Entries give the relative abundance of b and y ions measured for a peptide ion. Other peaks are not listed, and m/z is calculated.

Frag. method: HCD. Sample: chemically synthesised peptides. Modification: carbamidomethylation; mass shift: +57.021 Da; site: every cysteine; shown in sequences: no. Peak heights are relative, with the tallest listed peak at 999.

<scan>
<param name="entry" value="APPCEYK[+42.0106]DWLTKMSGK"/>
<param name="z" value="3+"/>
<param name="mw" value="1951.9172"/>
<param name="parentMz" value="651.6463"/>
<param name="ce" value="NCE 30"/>
<mz>147.113 169.097 204.134 266.150 291.166 326.178 422.207 475.760 533.273 550.302 618.326 699.858 764.433 844.395 892.921 941.447 950.513 1003.419 1065.540 1235.645 1527.751</mz>
<I>60 270 60 10 110 20 100 90 20 80 20 40 150 110 999 40 80 60 100 30 20</I>
<ion>"y_1" "b_2" "y_2" "b_3" "y_3" "y_6^2" "y_4" "y_8^2" "y_9^2" "y_5" "y_10^2" "y_11^2" "y_7" "y_13^2" "y_14^2" "y_15^2" "y_8" "b_8" "y_9" "y_10" "y_12"</ion>
</scan>

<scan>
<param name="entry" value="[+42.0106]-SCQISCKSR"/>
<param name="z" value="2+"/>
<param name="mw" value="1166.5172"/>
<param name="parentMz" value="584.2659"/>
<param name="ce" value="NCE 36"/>
<mz>175.119 262.151 290.081 319.158 375.700 390.246 418.139 439.729 519.745 531.223 550.277 637.309 750.393 878.451 1038.482</mz>
<I>140 150 50 30 30 90 130 20 140 30 170 999 549 250 30</I>
<ion>"y_1" "y_2" "b_2" "y_5^2" "y_6^2" "y_3" "b_3" "y_7^2" "y_8^2" "b_4" "y_4" "y_5" "y_6" "y_7" "y_8"</ion>
</scan>

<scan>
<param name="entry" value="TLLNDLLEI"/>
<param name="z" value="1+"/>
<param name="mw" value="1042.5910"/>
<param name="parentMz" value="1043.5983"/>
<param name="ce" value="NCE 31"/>
<mz>261.145 442.266 557.293 670.377 783.461</mz>
<I>150 619 659 999 809</I>
<ion>"y_2" "b_4" "b_5" "b_6" "b_7"</ion>
</scan>

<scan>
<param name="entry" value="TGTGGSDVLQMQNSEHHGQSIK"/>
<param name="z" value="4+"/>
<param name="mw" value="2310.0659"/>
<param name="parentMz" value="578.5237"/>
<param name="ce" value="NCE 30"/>
<mz>147.113 159.076 260.197 347.229 403.717 465.886 508.572 511.754 532.309 546.267 568.776 576.226 579.290 632.805 669.368 675.294 684.657 698.325 737.347 762.355 788.378 806.427 818.897 868.431 916.437 925.944 935.469 969.460 997.971 1022.501 1026.482 1136.544 1264.603</mz>
<I>60 160 10 60 30 40 30 50 130 40 220 240 160 240 130 260 10 999 10 579 50 70 390 50 40 50 30 30 20 40 50 50 10</I>
<ion>"y_1" "b_2" "y_2" "y_3" "y_7^2" "y_12^3" "y_13^3" "y_9^2" "y_5" "y_14^3" "y_10^2" "b_7" "y_15^3" "y_11^2" "y_6" "b_8" "y_19^3" "y_12^2" "y_21^3" "y_13^2" "b_9" "y_7" "y_14^2" "y_15^2" "b_10" "y_16^2" "y_8" "y_17^2" "y_18^2" "y_9" "y_19^2" "y_10" "y_11"</ion>
</scan>

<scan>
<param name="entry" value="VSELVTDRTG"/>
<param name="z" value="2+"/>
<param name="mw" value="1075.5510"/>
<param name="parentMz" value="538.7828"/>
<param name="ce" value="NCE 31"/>
<mz>177.087 187.108 316.150 324.669 333.188 429.234 448.215 528.303 549.263 648.331 761.415 890.458 900.479 977.490</mz>
<I>10 220 280 30 130 200 140 20 999 929 500 350 20 370</I>
<ion>"y_2" "b_2" "b_3" "y_6^2" "y_3" "b_4" "y_4" "b_5" "y_5" "y_6" "y_7" "y_8" "b_8" "y_9"</ion>
</scan>

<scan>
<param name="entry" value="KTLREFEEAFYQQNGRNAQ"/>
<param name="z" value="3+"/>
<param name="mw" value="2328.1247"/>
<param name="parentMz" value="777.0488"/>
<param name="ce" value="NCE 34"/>
<mz>147.076 218.114 452.748 488.258 499.335 517.269 545.279 552.788 626.322 659.322 707.854 771.883 787.381 904.489 915.439 999.495 1033.531 1056.516 1078.502 1092.035 1101.022 1104.568 1225.571 1251.637 1414.700</mz>
<I>999 140 130 130 80 310 549 759 280 959 80 80 999 240 869 80 430 110 689 80 70 529 120 370 70</I>
<ion>"y_1" "y_2" "b_7^2" "y_4" "b_4" "b_8^2" "y_5" "b_9^2" "b_10^2" "y_6" "b_11^2" "b_12^2" "y_7" "b_7" "y_8" "b_16^2" "b_8" "b_17^2" "y_9" "b_18^2" "y_18^2" "b_9" "y_10" "b_10" "b_11"</ion>
</scan>

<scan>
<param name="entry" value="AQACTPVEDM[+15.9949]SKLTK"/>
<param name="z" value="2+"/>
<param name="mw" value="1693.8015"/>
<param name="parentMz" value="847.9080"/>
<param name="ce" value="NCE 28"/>
<mz>147.113 200.103 248.160 271.140 431.171 532.218 582.302 712.842 748.360 967.477 1163.598 1264.645 1424.676 1495.713</mz>
<I>73 414 97 341 97 195 97 122 341 97 999 292 97 171</I>
<ion>"y_1" "b_2" "y_2" "b_3" "b_4" "b_5" "y_10^2" "y_12^2" "y_13^2" "y_8" "y_10" "y_11" "y_12" "y_13"</ion>
</scan>

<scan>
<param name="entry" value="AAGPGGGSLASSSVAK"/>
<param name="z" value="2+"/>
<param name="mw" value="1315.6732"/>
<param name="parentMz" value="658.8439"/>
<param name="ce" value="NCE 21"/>
<mz>218.150 354.177 411.199 559.296 578.314 587.807 623.325 649.352 849.468 906.489 963.511 1020.532</mz>
<I>34 34 69 551 69 999 103 103 34 69 69 34</I>
<ion>"y_2" "b_5" "b_6" "y_13^2" "y_6" "y_14^2" "y_15^2" "y_7" "y_9" "y_10" "y_11" "y_12"</ion>
</scan>

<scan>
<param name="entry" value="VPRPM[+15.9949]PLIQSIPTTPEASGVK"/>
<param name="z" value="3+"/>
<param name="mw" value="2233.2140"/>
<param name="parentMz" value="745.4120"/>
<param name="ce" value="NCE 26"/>
<mz>390.235 404.231 460.773 461.272 493.761 524.802 550.303 568.318 597.318 624.860 687.367 788.415 807.455 889.463 920.539 986.515 1048.597 1099.599 1135.629 1186.631 1248.713</mz>
<I>70 60 60 40 340 110 20 200 20 70 110 60 50 40 90 999 20 20 80 30 130</I>
<ion>"y_4" "b_7^2" "b_8^2" "y_5" "y_10^2" "b_9^2" "y_11^2" "b_10^2" "b_5" "b_11^2" "y_7" "y_8" "b_7" "y_9" "b_8" "y_10" "b_9" "y_11" "b_10" "y_12" "b_11"</ion>
</scan>

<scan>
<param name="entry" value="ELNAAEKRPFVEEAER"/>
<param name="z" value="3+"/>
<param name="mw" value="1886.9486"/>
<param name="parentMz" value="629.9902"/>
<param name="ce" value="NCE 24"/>
<mz>175.119 243.134 357.177 375.199 428.214 456.749 488.740 499.251 504.241 566.791 628.294 633.284 692.865 695.360 730.878 732.352 757.386 766.397 823.418 857.426 879.960 976.473</mz>
<I>255 191 106 42 85 64 42 42 42 128 64 64 21 361 680 64 21 489 999 128 42 85</I>
<ion>"y_1" "b_2" "b_3" "y_3" "b_4" "b_8^2" "y_8^2" "b_5" "y_4" "y_9^2" "b_6" "y_5" "b_12^2" "y_11^2" "y_12^2" "y_6" "b_13^2" "y_13^2" "y_14^2" "b_15^2" "y_15^2" "y_8"</ion>
</scan>